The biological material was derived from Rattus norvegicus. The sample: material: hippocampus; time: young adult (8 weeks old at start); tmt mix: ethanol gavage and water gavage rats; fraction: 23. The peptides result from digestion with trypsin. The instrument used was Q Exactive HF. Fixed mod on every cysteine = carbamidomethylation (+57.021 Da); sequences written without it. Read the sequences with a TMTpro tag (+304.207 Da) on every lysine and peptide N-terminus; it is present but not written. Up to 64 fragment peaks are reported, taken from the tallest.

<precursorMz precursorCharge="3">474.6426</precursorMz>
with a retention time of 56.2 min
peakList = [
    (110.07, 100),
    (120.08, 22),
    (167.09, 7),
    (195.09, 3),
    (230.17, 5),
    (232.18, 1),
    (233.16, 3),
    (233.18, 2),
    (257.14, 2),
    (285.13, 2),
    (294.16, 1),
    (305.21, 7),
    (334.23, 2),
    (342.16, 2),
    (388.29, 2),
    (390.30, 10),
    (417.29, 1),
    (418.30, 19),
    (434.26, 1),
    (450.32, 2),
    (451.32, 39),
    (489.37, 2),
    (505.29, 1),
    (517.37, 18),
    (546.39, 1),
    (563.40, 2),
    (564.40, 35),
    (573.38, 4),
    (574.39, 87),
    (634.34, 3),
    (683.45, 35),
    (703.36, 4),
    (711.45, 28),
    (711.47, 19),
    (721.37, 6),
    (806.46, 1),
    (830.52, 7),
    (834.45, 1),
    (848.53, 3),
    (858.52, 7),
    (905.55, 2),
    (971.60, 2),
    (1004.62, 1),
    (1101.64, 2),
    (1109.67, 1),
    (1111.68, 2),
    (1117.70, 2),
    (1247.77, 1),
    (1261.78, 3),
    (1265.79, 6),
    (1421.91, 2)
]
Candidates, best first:
#1 LVGHFIK 99%
Modifications: only the fixed ones
Elemental formula: C56[13C]14H114N12[15N]4O14
Mass error: +0.6 ppm
Matched intensity: 89%
Cleavages seen: 6 of 6
Source protein: Uridine phosphorylase (Upp1, Q499V1)
Residues: 300-306
Taxon: Rattus norvegicus
Observed mass: 1420.906 Da
Peak identities:
m/z 110.07: imm(H)
m/z 120.08: imm(F)
m/z 167.09: int(GH-28)
m/z 195.09: int(GH)
m/z 257.14: int(HF-28)
m/z 285.13: int(HF)
m/z 294.16: int(VGH)
m/z 305.21: intact tag
m/z 342.16: int(GHF)
m/z 390.30: a1
m/z 418.30: b1
m/z 451.32: y1
m/z 489.37: a2
m/z 517.37: b2
m/z 546.39: a3
m/z 564.40: y2
m/z 574.39: b3
m/z 683.45: a4
m/z 711.45: b4
m/z 711.47: y3
m/z 830.52: y4-18
m/z 848.53: y4
m/z 858.52: b5
m/z 905.55: y5
m/z 971.60: b6
m/z 1004.62: y6
m/z 1421.91: prec